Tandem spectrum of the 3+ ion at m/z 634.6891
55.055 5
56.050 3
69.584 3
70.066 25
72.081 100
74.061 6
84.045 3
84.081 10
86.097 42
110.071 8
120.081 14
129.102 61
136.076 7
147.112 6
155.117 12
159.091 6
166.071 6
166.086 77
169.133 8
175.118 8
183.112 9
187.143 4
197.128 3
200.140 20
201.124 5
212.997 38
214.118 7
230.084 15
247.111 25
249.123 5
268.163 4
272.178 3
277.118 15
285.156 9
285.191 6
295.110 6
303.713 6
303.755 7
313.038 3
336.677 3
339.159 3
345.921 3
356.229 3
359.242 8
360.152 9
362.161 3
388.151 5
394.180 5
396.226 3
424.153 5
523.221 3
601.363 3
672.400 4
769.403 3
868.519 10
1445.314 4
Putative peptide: VM[+15.9949]FEVGGVAKPVALEALR - high
Explained intensity: 44% | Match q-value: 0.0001 | Protein's organism: Fructobacillus tropaeoli | Precursor neutral mass: 1901.045 Da
Fragment annotation: 175.118 -> y1+ | 359.242 -> y3+ | 601.363 -> y5+ | 672.400 -> y6+ | 868.519 -> y8+ | 247.111 -> b2+ | 394.180 -> b3+ | 523.221 -> b4+ | 183.112 -> b2-CH4SO+ | 214.118 -> VGG internal | 268.163 -> PVA internal | 285.156 -> GGVA internal | 356.229 -> GVAK internal | 424.153 -> M[+15.9949]FE internal | 70.066 -> immonium P | 72.081 -> immonium V | 84.045 -> immonium E-H2O | 84.081 -> immonium K-NH3 | 86.097 -> immonium L/I | 120.081 -> immonium F

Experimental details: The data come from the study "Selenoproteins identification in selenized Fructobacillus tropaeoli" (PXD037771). Sample source (organism): Fructobacillus tropaeoli. The sample: strain: CRL 2034; material: cell-free extract; medium: MRSf; time: 24 h growth; extract: size-exclusion chromatography selenium peak fraction, trypsin digest. The enzyme used for digestion was trypsin. Instrument: Q Exactive HF (fragmentation by HCD).